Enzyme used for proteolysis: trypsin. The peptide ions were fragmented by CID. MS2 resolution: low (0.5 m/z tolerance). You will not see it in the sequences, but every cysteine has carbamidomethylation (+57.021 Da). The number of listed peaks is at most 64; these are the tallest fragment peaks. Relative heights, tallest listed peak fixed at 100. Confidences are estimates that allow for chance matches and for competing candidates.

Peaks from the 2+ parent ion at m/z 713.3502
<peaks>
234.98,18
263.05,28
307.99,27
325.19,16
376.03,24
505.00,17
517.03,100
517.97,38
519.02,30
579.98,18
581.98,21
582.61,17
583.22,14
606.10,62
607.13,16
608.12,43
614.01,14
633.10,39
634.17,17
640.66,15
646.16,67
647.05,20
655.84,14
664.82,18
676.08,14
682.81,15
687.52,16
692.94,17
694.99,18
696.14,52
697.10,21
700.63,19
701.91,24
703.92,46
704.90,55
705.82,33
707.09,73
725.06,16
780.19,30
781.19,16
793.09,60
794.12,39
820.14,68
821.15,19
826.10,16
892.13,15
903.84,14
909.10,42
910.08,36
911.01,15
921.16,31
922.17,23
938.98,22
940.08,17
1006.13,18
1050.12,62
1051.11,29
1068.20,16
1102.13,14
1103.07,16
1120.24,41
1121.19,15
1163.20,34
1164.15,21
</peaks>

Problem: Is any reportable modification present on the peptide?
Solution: The answer is no.

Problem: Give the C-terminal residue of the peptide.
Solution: K, that is, lysine.

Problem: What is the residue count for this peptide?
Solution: Residues: 12.

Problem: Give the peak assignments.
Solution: 517.03 is y5, 646.16 is y6, 793.09 is y7, 921.16 is y8, 1050.12 is y9, 1163.20 is y10, 581.98 is y10²⁺, 263.05 is b2, 376.03 is b3, 505.00 is b4, 633.10 is b5, 780.19 is b6, 909.10 is b7, 1006.13 is b8, 892.13 is b7-NH3, 234.98 is a2, 703.92 is precursor-H2O²⁺, 517.97 is y5 isotope, 634.17 is b5 isotope, 647.05 is y6 isotope, 781.19 is b6 isotope, 794.12 is y7 isotope, 922.17 is y8 isotope, 1051.11 is y9 isotope, 1164.15 is y10 isotope

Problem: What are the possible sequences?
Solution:
#1 VYIEQFEPDASK, probability 0.99